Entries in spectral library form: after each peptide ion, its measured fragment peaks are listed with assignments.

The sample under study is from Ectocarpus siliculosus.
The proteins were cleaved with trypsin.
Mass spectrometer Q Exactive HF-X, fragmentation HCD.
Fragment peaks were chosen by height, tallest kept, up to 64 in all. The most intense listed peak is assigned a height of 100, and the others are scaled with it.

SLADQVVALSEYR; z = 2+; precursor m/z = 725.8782
- 101.0715 13 imm. Q
- 102.0555 8 imm. E
- 110.0718 13
- 120.0812 47
- 123.1170 8
- 129.1025 34
- 130.0867 7
- 136.0758 44 imm. Y
- 143.1179 7 int. VA-CO
- 147.1129 18
- 157.1335 11 int. LA-CO
- 159.0766 11 int. AD-CO
- 169.1338 14
- 171.1126 7 int. VA
- 173.1287 95 a_2+
- 175.1192 30 y_1+
- 183.1494 7
- 185.1285 11 int. LA
- 185.1652 7
- 186.1234 8
- 187.0716 12 int. AD
- 187.1439 9
- 192.1020 9
- 197.1287 12
- 200.1392 7
- 201.1236 83 b_2+
- 202.1074 10
- 215.1393 10
- 232.1405 8
- 234.1457 8
- 237.1227 18
- 244.0931 18 int. DQ
- 247.1078 26
- 265.1189 19
- 272.1602 20 b_3+
- 315.1300 23 int. ADQ
- 338.1821 25 y_2+
- 343.1613 8 int. DQV
- 360.1929 25
- 369.1775 9 b_4-H2O+
- 387.1883 16 b_4+
- 414.1978 10 int. ADQV
- 467.2259 9 y_3+
- 497.2337 9 b_5-H2O+
- 515.2451 10 b_5+
- 554.2568 33 y_4+
- 596.3054 11 b_6-H2O+
- 614.3196 11 b_6+
- 616.3766 17
- 662.3673 16
- 667.3414 25 y_5+
- 715.4540 13
- 738.3776 63 y_6+
- 837.4468 100 y_7+
- 844.4889 12
- 890.4297 8
- 936.5146 39 y_8+
- 945.5387 8
- 1002.5580 39
- 1064.5723 16 y_9+
- 1073.5957 27
- 1179.6018 22 y_10+
- 1186.6864 11
- 1250.6396 21 y_11+
Estimated probability: 0.99

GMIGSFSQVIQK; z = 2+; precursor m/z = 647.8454
- 102.0555 9
- 110.0716 17
- 113.0713 19
- 120.0811 25 imm. F
- 123.1170 55
- 129.1024 30 y_1-H2O+
- 130.0864 10 y_1-NH3+
- 136.0757 23
- 143.0939 13
- 145.0972 13
- 147.1129 16 y_1+
- 161.0745 21 a_2+
- 166.1590 12
- 171.1127 9
- 173.0921 18
- 175.1190 18
- 184.1330 9
- 187.1440 8
- 189.0694 30 b_2+
- 202.1075 100
- 216.1240 10
- 227.1393 10
- 229.1177 8
- 245.1500 24
- 258.1445 14 y_2-NH3+
- 268.1654 9
- 275.1712 10 y_2+
- 284.1859 31
- 284.6832 22
- 325.7220 15
- 327.2280 7
- 367.2607 7
- 375.2023 9
- 384.7353 11
- 388.2551 14 y_3+
- 401.2017 7
- 402.2081 7
- 406.2566 9
- 425.7745 19
- 426.2740 22
- 447.2964 13
- 485.2856 27
- 487.3263 7 y_4+
- 526.3253 32
- 547.8455 16
- 567.3643 13
- 664.3058 11
- 665.3037 12
- 685.3881 7 y_6-NH3+
- 702.4174 14 y_6+
- 768.4639 11
- 793.3466 12
- 794.3440 19
- 849.4832 9 y_7+
- 892.4122 7
- 893.4186 13
- 919.4133 8
- 936.5161 10 y_8+
- 968.5663 10
- 993.5358 34 y_9+
- 1007.4462 9
- 1008.4418 24
- 1011.6141 8
- 1121.5300 8
Estimated probability: 0.99